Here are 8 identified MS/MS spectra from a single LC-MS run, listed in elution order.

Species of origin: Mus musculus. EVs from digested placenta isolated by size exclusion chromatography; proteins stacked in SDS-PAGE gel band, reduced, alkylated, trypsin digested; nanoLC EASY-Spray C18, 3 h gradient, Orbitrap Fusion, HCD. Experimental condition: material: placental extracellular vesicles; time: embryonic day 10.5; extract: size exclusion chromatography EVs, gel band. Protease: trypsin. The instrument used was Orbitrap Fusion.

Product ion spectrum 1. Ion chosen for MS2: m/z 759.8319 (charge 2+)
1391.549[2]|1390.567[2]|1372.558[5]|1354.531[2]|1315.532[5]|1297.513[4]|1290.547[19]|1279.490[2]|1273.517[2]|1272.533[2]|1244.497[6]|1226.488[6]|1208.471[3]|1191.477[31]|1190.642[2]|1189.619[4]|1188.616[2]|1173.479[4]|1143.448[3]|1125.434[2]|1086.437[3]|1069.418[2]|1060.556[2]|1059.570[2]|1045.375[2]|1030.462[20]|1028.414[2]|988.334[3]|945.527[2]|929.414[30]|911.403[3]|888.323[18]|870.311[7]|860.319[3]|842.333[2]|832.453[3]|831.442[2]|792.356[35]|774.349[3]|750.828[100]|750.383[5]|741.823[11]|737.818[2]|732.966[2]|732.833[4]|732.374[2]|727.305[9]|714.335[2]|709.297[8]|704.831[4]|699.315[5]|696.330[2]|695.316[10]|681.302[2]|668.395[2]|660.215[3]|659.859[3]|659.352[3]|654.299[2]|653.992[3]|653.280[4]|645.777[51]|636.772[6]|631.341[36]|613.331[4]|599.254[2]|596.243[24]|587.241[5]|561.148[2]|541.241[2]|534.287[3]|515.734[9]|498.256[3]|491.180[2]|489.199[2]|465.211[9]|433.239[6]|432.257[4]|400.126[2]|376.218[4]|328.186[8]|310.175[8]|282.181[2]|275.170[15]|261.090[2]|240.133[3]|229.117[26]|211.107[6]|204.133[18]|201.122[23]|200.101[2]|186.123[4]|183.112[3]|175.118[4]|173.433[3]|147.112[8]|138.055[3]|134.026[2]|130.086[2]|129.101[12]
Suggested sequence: EVVC[+58.0055]THC[+58.0055]PTGTAGK, 0.90
Taxon: Mus musculus
Identified fragments: 750.828 is precursor-H2O++, 645.777 is y12++, 631.341 is y7, 792.356 is y8, 1191.477 is y11, 929.414 is y9, 229.117 is b2, 596.243 is y11++, 201.122 is a2, 1030.462 is y10, 1290.547 is y12, 888.323 is b7, 204.133 is y2, 275.170 is y3, 129.101 is y1-H2O, 695.316 is y13++, 465.211 is y9++, 515.734 is y10++, 727.305 is b6, 328.186 is b3, 709.297 is b6-H2O, 310.175 is b3-H2O, 147.112 is y1, 870.311 is b7-H2O, 1226.488 is b11-H2O, 1244.497 is b11, 636.772 is y12-H2O++, 211.107 is b2-H2O, 433.239 is y5, 1315.532 is b12, 1372.558 is b13, 699.315 is a6, 587.241 is y11-H2O++, 1297.513 is b12-H2O, 376.218 is y4, 186.123 is y2-H2O, 1173.479 is y11-H2O, 613.331 is y7-H2O, 911.403 is y9-H2O, 774.349 is y8-H2O, 860.319 is a7, 1143.448 is b10, 1086.437 is b9, 534.287 is y6, 561.148 is internal C[+58.0055]THC[+58.0055], 130.086 is y1-NH3, 1273.517 is y12-NH3, 261.090 is internal VC[+58.0055], 1354.531 is b13-H2O, 489.199 is b4, 1272.533 is y12-H2O, 1125.434 is b10-H2O, 400.126 is internal C[+58.0055]TH

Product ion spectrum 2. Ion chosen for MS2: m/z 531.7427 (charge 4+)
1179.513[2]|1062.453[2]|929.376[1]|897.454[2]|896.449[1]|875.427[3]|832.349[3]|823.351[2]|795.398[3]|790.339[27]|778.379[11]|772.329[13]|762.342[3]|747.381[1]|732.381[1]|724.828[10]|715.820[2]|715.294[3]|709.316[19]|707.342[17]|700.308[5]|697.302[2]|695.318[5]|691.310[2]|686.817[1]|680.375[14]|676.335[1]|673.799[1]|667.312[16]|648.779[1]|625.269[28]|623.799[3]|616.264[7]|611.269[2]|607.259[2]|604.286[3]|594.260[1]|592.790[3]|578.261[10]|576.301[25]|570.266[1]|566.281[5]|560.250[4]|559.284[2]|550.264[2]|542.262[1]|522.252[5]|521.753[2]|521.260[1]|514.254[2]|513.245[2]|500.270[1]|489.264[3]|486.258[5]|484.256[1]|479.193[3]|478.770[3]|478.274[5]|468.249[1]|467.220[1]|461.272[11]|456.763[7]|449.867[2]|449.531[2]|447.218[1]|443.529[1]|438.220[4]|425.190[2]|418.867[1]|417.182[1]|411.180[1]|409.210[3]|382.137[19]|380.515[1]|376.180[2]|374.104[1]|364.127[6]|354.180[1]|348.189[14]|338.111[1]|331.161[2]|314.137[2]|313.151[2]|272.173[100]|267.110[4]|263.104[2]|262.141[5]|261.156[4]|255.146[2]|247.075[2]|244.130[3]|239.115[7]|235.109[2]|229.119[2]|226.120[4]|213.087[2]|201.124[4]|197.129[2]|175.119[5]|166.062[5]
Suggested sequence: HTHIDKPDC[+58.0055]SGPAMDISNK, 0.90
Taxon: Mus musculus
Identified fragments: 625.269 is b11++, 576.301 is y5, 709.316 is b13++, 707.342 is y6, 348.189 is y3, 461.272 is y4, 778.379 is y7, 239.115 is b2, 616.264 is b11-H2O++, 700.308 is b13-H2O++, 261.156 is y2, 438.220 is y8++, 226.120 is internal GPA, 604.286 is b5, 489.264 is b4, 832.349 is b15++, 244.130 is y2-NH3, 875.427 is y8, 449.867 is b12+++ isotope, 313.151 is internal SGPA, 331.161 is y3-NH3, 823.351 is b15-H2O++, 449.531 is b12+++, 673.799 is b12++, 732.381 is b6, 374.104 is internal PDC[+58.0055], 467.220 is internal THID, 417.182 is b11+++

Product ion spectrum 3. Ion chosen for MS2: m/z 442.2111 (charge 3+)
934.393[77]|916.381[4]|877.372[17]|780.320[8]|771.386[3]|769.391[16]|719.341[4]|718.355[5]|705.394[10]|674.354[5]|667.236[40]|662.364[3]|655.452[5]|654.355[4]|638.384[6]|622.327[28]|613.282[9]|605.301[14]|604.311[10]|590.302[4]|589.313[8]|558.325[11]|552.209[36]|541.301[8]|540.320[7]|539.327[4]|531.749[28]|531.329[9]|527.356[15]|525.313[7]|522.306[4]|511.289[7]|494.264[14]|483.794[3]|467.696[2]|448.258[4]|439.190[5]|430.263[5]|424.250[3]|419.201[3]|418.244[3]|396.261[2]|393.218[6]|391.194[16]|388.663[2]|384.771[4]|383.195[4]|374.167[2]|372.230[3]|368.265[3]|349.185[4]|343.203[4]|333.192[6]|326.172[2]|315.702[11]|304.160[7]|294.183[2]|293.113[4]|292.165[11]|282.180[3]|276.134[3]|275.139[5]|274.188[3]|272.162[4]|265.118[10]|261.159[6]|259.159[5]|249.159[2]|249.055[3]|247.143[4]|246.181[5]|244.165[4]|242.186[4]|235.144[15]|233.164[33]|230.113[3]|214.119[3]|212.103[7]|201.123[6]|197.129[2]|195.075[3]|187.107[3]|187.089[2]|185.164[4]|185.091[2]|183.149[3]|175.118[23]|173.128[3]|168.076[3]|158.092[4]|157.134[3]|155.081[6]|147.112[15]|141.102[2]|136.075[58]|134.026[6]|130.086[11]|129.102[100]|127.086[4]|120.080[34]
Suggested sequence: VYKGPLDC[+58.0055]SER, 0.90
Taxon: Mus musculus
Identified fragments: 934.393 is y8, 136.075 is Imm-Y, 667.236 is y5, 552.209 is y4, 531.749 is y9++, 175.118 is y1, 877.372 is y7, 391.194 is y3, 235.144 is a2, 613.282 is y10++, 780.320 is y6, 304.160 is y2, 439.190 is y7++, 916.381 is y8-H2O, 383.195 is internal GPLD, 349.185 is internal YKG, 158.092 is y1-NH3, 448.258 is b4, 374.167 is y3-NH3, 467.696 is y8++, 396.261 is internal KGPL, 326.172 is internal PLD

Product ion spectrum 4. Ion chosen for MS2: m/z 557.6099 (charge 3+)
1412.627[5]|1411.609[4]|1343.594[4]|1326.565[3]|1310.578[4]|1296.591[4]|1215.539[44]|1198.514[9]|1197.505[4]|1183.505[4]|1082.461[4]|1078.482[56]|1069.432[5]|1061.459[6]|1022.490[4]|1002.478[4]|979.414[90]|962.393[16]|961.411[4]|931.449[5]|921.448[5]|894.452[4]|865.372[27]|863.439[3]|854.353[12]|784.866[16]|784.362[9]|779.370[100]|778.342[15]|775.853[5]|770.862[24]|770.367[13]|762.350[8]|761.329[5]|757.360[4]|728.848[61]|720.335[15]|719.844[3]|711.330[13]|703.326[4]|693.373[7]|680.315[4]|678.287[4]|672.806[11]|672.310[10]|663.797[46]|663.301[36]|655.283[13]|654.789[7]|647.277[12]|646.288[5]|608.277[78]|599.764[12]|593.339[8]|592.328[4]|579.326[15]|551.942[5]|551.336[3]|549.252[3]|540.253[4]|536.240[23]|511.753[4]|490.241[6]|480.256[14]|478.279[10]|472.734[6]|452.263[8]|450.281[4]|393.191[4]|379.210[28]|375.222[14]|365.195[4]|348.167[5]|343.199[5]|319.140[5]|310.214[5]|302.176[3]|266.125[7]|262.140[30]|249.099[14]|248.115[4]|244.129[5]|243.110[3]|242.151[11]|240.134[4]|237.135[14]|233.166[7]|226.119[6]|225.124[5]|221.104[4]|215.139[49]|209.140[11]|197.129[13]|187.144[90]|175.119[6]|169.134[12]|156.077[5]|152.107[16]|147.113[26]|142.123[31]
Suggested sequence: LTLQHVNSNQC[+58.0055]LDK, 0.90
Taxon: Mus musculus
Identified fragments: 779.370 is y13++, 979.414 is y8, 187.144 is a2, 608.277 is y10++, 728.848 is y12++, 1078.482 is y9, 215.139 is b2, 663.797 is y11-NH3++, 1215.539 is y10, 663.301 is y11-H2O++, 262.140 is y2, 379.210 is internal LQH, 865.372 is y7, 147.113 is y1, 770.862 is y13-NH3++, 536.240 is y4, 962.393 is y8-NH3, 778.342 is y6, 720.335 is y12-NH3++, 237.135 is internal HV, 480.256 is internal TLQH, 375.222 is y3, 770.367 is y13-H2O++, 197.129 is b2-H2O, 647.277 is y5-NH3, 599.764 is y10-NH3++, 242.151 is internal LQ, 209.140 is internal HV-CO, 672.806 is y11++ isotope, 478.279 is internal LQHV, 672.310 is y11++, 1198.514 is y10-NH3, 593.339 is b5, 266.125 is internal QH, 1061.459 is y9-NH3, 244.129 is y2-H2O, 343.199 is internal TLQ, 646.288 is y5-H2O, 310.214 is b3-H2O, 551.942 is precursor-NH3+++, 365.195 is internal QHV, 961.411 is y8-H2O, 1296.591 is b11, 1343.594 is y11, 243.110 is internal NQ, 1326.565 is y11-NH3, 719.844 is y12-H2O++

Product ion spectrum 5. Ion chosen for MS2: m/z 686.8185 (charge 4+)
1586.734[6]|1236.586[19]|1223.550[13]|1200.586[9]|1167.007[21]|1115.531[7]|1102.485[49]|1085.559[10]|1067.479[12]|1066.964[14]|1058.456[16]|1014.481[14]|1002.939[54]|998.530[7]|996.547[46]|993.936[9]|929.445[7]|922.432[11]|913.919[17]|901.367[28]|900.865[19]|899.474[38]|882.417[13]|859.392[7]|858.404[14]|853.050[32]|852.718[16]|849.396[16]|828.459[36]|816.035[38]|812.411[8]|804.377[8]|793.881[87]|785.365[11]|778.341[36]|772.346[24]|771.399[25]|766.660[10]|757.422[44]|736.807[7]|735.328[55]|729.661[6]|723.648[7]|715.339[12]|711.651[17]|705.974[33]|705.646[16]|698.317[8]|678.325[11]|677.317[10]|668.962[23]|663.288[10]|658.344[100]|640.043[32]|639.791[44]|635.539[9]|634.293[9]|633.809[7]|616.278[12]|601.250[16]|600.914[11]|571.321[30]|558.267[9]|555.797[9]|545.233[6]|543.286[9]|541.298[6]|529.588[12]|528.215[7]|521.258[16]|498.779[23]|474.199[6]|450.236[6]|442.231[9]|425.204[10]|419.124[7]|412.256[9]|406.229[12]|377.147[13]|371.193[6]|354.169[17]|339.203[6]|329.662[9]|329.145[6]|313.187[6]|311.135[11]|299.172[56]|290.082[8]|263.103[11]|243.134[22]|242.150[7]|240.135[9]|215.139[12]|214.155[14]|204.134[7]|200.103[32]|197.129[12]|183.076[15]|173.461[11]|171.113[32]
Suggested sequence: VAQLEAQC[+58.0055]QEPC[+58.0055]KDSVQIHDTTGK, 0.90
Taxon: Mus musculus
Identified fragments: 793.881 is y14++, 299.172 is b3, 735.328 is y19+++, 1002.939 is y17++, 1102.485 is y19++, 816.035 is y21+++, 778.341 is y20+++, 171.113 is b2, 200.103 is internal AQ, 771.399 is y7, 668.962 is y17+++, 243.134 is internal LE, 1167.007 is y20++, 913.919 is y16-NH3++, 711.651 is y18+++, 1058.456 is y18-NH3++, 849.396 is y15-H2O++, 521.258 is y5, 858.404 is y15++, 214.155 is internal QL-CO, 1066.964 is y18++, 1223.550 is y21++, 215.139 is internal LE-CO, 529.588 is y14+++, 1067.479 is y18++ isotope, 406.229 is y4, 785.365 is y14-NH3++, 922.432 is y16++, 311.135 is internal EAQ-H2O, 1085.559 is y10, 543.286 is y10++, 993.936 is y17-H2O++, 329.662 is y6++, 442.231 is internal AQLE, 412.256 is b4, 1200.586 is y11, 290.082 is internal QC[+58.0055], 419.124 is internal C[+58.0055]QE, 242.150 is internal QL, 204.134 is y2, 998.530 is y9, 1586.734 is y14, 371.193 is internal QLE, 329.145 is internal EAQ, 313.187 is internal AQL, 450.236 is y8++, 541.298 is b5

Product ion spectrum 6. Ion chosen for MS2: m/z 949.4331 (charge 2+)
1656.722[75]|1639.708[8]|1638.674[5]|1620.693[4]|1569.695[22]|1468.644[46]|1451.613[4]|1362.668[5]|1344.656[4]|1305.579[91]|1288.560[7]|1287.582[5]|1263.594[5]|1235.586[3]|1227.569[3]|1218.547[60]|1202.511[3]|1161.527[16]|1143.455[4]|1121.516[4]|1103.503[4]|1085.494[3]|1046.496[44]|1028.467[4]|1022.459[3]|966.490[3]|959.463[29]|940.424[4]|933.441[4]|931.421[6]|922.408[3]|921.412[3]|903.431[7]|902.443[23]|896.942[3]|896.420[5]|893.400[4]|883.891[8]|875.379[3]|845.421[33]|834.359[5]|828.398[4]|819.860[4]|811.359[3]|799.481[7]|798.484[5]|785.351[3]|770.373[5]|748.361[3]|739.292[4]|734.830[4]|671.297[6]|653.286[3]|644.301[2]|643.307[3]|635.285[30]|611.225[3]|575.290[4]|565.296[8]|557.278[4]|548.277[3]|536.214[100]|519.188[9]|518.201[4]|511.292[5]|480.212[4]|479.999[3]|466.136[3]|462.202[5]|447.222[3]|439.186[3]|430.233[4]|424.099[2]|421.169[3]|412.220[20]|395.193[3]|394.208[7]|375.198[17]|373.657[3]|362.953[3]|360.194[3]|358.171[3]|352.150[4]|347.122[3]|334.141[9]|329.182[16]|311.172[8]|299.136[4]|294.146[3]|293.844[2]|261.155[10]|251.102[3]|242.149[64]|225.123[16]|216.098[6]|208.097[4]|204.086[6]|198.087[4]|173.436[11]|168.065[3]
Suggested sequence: IQSTYSGDSGGPLVC[+58.0055]NNK, 0.90
Taxon: Mus musculus
Identified fragments: 536.214 is y4, 1305.579 is y13, 1656.722 is y16, 242.149 is b2, 1218.547 is y12, 1468.644 is y14, 1046.496 is y10, 845.421 is y7, 635.285 is y5, 959.463 is y9, 902.443 is y8, 1569.695 is y15, 412.220 is b4-H2O, 375.198 is y3, 225.123 is b2-NH3, 1161.527 is y11, 329.182 is b3, 261.155 is y2, 519.188 is y4-NH3, 334.141 is internal STY-H2O, 311.172 is b3-H2O, 883.891 is y17-H2O++, 1639.708 is y16-NH3, 1288.560 is y13-NH3, 903.431 is y8 isotope, 216.098 is internal QS, 1362.668 is b14, 1287.582 is y13-H2O, 834.359 is b8-H2O, 1263.594 is b13, 352.150 is internal STY, 518.201 is y4-H2O, 430.233 is b4, 299.136 is internal SGGP, 1620.693 is b16-NH3, 828.398 is y7-NH3, 198.087 is internal QS-H2O, 819.860 is y16-H2O++, 1451.613 is y14-NH3, 940.424 is precursor-H2O++, 575.290 is b5-H2O, 1344.656 is b14-H2O, 734.830 is y14++, 480.212 is internal QSTY, 1028.467 is y10-H2O, 358.171 is y3-NH3, 439.186 is internal STYS, 653.286 is y13++, 785.351 is y15++, 1235.586 is a13, 748.361 is y6, 921.412 is b9-H2O, 347.122 is internal SGDS, 251.102 is internal YS, 644.301 is y13-H2O++

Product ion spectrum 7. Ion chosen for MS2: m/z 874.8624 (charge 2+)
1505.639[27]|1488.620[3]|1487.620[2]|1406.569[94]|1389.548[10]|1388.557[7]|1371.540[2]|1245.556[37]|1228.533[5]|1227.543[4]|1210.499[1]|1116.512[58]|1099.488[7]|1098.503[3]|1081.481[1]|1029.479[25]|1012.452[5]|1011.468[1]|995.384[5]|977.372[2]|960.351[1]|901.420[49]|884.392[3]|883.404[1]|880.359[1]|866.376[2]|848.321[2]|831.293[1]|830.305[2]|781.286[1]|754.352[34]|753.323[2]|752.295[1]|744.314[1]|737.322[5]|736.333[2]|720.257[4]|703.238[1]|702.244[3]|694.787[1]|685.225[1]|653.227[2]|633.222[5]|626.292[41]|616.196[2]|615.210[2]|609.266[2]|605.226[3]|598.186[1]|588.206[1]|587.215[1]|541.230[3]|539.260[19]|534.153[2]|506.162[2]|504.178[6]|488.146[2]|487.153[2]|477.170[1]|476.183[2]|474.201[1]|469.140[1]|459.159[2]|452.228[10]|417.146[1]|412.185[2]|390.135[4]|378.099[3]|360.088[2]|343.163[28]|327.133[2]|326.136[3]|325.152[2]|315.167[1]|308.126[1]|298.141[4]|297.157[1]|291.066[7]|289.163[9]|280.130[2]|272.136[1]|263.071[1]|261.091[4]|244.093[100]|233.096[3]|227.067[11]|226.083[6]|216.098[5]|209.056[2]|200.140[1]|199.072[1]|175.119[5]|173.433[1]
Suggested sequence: DQVC[+58.0055]ESQFQSSYNR, 0.90
Taxon: Mus musculus
Identified fragments: 244.093 is b2, 1406.569 is y11, 1116.512 is y9, 901.420 is y7, 626.292 is y5, 1245.556 is y10, 754.352 is y6, 343.163 is b3, 1505.639 is y12, 1029.479 is y8, 539.260 is y4, 227.067 is b2-NH3, 1389.548 is y11-NH3, 452.228 is y3, 289.163 is y2, 1099.488 is y9-NH3, 1388.557 is y11-H2O, 291.066 is internal C[+58.0055]E, 226.083 is b2-H2O, 504.178 is b4, 633.222 is b5, 175.119 is y1, 995.384 is b8, 1228.533 is y10-NH3, 1012.452 is y8-NH3, 737.322 is y6-NH3, 216.098 is a2, 261.091 is internal VC[+58.0055], 1227.543 is y10-H2O, 720.257 is b6, 390.135 is internal VC[+58.0055]E, 605.226 is a5, 884.392 is y7-NH3, 378.099 is internal C[+58.0055]ES, 1488.620 is y12-NH3, 233.096 is internal VC[+58.0055]-CO, 1098.503 is y9-H2O, 326.136 is b3-NH3, 702.244 is b6-H2O, 848.321 is b7, 325.152 is b3-H2O, 736.333 is y6-H2O, 506.162 is internal C[+58.0055]ESQ, 476.183 is a4, 830.305 is b7-H2O, 977.372 is b8-H2O, 615.210 is b5-H2O, 487.153 is b4-NH3, 609.266 is y5-NH3, 753.323 is y12++, 616.196 is b5-NH3, 1487.620 is y12-H2O, 360.088 is internal C[+58.0055]ES-H2O, 477.170 is internal VC[+58.0055]ES, 315.167 is a3, 1011.468 is y8-H2O, 272.136 is y2-NH3, 263.071 is internal C[+58.0055]E-CO, 883.404 is y7-H2O, 744.314 is y12-H2O++, 694.787 is y11-H2O++, 703.238 is b6-H2O isotope, 831.293 is b7-NH3

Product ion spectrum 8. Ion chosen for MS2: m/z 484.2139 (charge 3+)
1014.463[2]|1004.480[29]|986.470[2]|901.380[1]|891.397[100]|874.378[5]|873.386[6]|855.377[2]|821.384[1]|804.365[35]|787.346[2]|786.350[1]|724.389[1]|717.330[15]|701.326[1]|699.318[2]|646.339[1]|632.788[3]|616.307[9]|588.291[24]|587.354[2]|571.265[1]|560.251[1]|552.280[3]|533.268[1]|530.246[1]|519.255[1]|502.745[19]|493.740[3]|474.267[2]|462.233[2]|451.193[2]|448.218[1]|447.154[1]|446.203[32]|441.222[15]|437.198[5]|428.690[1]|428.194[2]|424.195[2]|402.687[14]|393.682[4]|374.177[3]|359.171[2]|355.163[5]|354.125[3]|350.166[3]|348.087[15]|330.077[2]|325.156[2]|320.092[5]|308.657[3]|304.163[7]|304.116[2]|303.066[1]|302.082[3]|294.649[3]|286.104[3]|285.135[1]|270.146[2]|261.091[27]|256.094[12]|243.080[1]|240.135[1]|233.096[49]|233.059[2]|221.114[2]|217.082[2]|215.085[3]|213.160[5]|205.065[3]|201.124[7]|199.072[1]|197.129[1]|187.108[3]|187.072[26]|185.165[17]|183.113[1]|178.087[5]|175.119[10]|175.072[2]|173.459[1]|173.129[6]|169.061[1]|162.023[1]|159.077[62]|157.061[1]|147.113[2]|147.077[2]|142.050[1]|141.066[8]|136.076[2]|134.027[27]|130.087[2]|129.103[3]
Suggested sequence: DAC[+58.0055]VISSEFHER, 0.90
Taxon: Mus musculus
Identified fragments: 891.397 is y7, 159.077 is a2, 233.096 is internal C[+58.0055]V-CO, 804.365 is y6, 446.203 is y7++, 1004.480 is y8, 261.091 is internal C[+58.0055]V, 187.072 is b2, 588.291 is y4, 502.745 is y8++, 185.165 is internal VI-CO, 348.087 is b3, 717.330 is y5, 441.222 is y3, 402.687 is y6++, 175.119 is y1, 201.124 is internal IS, 304.163 is y2, 173.129 is internal IS-CO, 873.386 is y7-H2O, 874.378 is y7-NH3, 320.092 is a3, 437.198 is y7-H2O++, 213.160 is internal VI, 393.682 is y6-H2O++, 350.166 is y5-H2O++, 286.104 is internal SSE-H2O, 294.649 is y4++, 205.065 is internal AC[+58.0055]-CO, 493.740 is y8-H2O++, 552.280 is y9++, 374.177 is internal C[+58.0055]VI, 632.788 is y10++, 233.059 is internal AC[+58.0055], 330.077 is b3-H2O, 359.171 is y5++, 175.072 is internal SS, 217.082 is internal SE, 424.195 is y3-NH3, 147.077 is internal SS-CO, 986.470 is y8-H2O, 221.114 is y3++, 699.318 is y5-H2O, 787.346 is y6-NH3, 304.116 is internal SSE, 183.113 is internal IS-H2O, 157.061 is internal SS-H2O, 169.061 is b2-H2O, 447.154 is b4, 571.265 is y4-NH3, 786.350 is y6-H2O, 285.135 is internal FH, 199.072 is internal SE-H2O